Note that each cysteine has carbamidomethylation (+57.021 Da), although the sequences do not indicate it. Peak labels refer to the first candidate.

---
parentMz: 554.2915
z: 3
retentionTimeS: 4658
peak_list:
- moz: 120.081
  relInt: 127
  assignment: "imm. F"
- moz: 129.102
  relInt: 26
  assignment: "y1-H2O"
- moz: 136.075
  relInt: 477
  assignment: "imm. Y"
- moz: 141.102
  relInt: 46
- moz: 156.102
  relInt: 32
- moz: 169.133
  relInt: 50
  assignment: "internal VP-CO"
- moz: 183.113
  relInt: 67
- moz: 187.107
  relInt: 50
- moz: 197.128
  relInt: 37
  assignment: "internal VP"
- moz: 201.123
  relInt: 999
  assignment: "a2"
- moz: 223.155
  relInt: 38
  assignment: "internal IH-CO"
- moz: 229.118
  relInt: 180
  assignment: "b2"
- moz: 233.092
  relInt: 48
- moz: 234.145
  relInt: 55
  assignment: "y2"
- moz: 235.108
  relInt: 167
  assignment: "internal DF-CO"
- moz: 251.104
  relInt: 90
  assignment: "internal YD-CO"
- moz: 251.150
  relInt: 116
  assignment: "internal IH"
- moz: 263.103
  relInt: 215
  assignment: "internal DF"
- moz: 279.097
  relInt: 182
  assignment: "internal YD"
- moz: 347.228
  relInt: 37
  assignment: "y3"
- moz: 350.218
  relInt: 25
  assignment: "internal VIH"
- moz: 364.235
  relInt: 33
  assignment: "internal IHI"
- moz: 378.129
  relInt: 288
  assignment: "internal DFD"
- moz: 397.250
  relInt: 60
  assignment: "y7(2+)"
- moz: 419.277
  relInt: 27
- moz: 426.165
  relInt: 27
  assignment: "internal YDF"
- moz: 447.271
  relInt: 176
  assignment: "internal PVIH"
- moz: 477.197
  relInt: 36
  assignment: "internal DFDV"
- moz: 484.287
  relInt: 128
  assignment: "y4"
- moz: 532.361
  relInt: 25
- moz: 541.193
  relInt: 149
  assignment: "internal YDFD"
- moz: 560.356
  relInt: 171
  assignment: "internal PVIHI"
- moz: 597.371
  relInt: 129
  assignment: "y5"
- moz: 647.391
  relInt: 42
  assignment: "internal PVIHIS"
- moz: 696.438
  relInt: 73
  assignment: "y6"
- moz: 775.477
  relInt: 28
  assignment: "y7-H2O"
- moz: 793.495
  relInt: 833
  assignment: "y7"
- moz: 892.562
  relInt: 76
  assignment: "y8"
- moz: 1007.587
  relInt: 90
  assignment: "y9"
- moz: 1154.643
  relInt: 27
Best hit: DLYDFDVPVIHISK (secure, 99%)
Mods: none; Monoisotopic mass: 1659.8508 Da; Error: +1.1 ppm; Bond coverage: 9 of 13; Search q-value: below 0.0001; Protein match: Glutaredoxin-like protein (SMACR_02817, A0A8S9A0U0); Protein's organism: Sordaria macrospora; Stretches of unproven order: D1-L2, Y3-F5, S13-K14

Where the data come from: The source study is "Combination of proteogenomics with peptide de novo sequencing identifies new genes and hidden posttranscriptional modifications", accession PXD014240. The biological source of the sample is Sordaria macrospora. Sample conditions: strain: R19027 (wild type); genotype: wild type; genome: PRJNA391581; material: mycelium; time: 7 days; medium: BMM liquid medium; method: trypsin digestion, pH 8. enzyme=trypsin.